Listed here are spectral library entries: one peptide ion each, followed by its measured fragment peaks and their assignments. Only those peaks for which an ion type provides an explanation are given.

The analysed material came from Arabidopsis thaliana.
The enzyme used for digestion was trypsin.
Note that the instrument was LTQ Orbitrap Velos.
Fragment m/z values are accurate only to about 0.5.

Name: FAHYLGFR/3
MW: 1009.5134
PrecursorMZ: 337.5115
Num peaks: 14
120.11 15 immonium F
136.05 8 immonium Y
175.15 7 y1
190.18 4 y3²⁺
201.13 41 b2-H2O
316.70 20 b5²⁺
327.97 54 y5²⁺ or a3
379.27 68 y3
380.24 14 y3 isotope
396.96 13 y6²⁺
432.42 100 y7²⁺
492.34 6 y4
519.39 6 b4
520.38 2 b4 isotope
How sure: good, 95%